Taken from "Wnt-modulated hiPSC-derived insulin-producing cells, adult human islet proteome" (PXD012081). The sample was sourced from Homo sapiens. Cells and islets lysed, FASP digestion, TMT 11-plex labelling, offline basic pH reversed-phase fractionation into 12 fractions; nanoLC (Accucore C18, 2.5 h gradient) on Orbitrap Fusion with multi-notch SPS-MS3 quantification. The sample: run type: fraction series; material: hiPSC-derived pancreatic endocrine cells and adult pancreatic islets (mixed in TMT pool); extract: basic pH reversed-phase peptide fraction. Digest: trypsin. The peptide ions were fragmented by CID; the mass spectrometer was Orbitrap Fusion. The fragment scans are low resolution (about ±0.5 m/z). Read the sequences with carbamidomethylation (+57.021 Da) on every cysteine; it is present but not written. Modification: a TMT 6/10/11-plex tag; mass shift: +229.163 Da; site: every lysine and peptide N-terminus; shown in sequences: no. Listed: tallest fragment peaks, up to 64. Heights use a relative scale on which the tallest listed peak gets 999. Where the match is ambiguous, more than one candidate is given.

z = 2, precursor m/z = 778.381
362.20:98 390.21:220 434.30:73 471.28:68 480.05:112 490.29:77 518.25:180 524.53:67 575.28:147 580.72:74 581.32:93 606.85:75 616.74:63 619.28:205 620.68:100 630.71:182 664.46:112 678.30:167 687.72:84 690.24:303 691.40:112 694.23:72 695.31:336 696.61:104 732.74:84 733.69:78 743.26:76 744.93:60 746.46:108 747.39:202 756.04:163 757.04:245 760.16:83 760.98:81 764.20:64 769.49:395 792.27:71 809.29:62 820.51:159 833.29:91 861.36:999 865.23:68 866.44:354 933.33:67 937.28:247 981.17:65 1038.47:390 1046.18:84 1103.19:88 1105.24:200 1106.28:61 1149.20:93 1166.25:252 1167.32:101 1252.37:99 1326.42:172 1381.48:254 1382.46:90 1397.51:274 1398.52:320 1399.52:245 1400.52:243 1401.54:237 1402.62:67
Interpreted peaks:
m/z 695.31: y_5
m/z 809.29: y_6
m/z 866.44: y_7
m/z 937.28: y_8
m/z 1038.47: y_9
m/z 390.21: b_1
m/z 518.25: b_2
m/z 619.28: b_3
m/z 690.24: b_4
m/z 747.39: b_5
m/z 861.36: b_6
m/z 1252.37: b_9
m/z 1381.48: b_10
m/z 581.32: y_4-17
m/z 678.30: y_5-17
m/z 792.27: y_6-17
m/z 362.20: a_1
m/z 490.29: a_2
m/z 769.49: precursor-18(2+)
m/z 691.40: b_4 13C
m/z 1382.46: b_10 13C
Best hit: CQTAGNPFFER
Reliability: very high
PTMs: only the fixed ones; Formula: C65[13C]4H103N18[15N]O20S; Explained intensity: 48%; Source protein: Dolichol kinase (DOLK, Q9UPQ8); Protein's organism: Homo sapiens; Measured neutral mass: 1554.747 Da; Order not shown by the fragments: P7-F9